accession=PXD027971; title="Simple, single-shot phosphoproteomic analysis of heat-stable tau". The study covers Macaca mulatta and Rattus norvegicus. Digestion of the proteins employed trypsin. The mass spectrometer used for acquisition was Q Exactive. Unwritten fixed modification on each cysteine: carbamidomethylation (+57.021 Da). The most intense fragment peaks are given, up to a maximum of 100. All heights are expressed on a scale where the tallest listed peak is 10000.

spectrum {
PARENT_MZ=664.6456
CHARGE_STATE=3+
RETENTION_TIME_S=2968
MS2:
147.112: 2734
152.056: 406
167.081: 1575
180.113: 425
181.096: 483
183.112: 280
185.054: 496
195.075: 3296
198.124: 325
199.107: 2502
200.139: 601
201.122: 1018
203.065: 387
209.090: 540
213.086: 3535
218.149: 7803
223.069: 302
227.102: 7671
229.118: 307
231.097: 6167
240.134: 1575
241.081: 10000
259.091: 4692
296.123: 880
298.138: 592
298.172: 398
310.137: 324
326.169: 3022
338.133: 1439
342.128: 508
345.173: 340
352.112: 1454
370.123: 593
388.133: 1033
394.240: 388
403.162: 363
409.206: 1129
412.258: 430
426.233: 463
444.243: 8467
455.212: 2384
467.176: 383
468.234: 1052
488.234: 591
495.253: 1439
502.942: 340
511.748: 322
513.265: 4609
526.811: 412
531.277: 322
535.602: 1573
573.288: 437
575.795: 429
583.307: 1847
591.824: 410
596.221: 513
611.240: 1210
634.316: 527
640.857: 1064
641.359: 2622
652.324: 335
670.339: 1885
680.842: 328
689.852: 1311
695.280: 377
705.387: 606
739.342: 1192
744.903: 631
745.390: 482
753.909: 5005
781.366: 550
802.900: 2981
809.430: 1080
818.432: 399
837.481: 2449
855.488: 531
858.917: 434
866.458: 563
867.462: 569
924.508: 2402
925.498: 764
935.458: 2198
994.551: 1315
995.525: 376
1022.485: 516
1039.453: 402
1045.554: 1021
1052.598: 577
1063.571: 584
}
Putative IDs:
1) EEEPEVEKSPVKS[Phospho]PEAK	0.99
PTMs: phosphorylation on S13
Formula: C82H135N20O35P
Theoretical neutral mass: 1990.9136 Da
Mass error: +0.7 ppm
Matched intensity: 75%
Bond coverage: 11 of 16
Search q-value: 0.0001
Species: Rattus norvegicus
Explained peaks: 147.112 (y1), 218.149 (y2), 444.243 (y4), 611.240 (y5), 739.342 (y6), 935.458 (y8), 468.234 (y8^2), 1022.485 (y9), 511.748 (y9^2), 575.795 (y10^2), 689.852 (y12^2), 802.900 (y14^2), 535.602 (y14^3), 259.091 (b2), 388.133 (b3), 200.139 (y2-H2O), 201.122 (y2-NH3), 426.233 (y4-H2O), 513.265 (y5-H3PO4), 641.359 (y6-H3PO4), 837.481 (y8-H3PO4), 924.508 (y9-H3PO4), 1052.598 (y10-H3PO4), 526.811 (y10-H3PO4^2), 640.857 (y12-H3PO4^2), 680.842 (y12-H2O^2), 705.387 (y13-H3PO4^2), 753.909 (y14-H3PO4^2), 818.432 (y15-H3PO4^2), 241.081 (b2-H2O), 370.123 (b3-H2O), 467.176 (b4-H2O), 596.221 (b5-H2O), 695.280 (b6-H2O), 1039.453 (b9-H2O), 231.097 (a2), 199.107 (EP-CO internal), 209.090 (EP-H2O internal), 227.102 (EP internal), 229.118 (EV internal), 298.138 (PEA internal), 326.169 (PEV internal), 345.173 (EKS internal), 455.212 (EPEV internal), 583.307 (PEVEK internal), 670.339 (PEVEKS internal)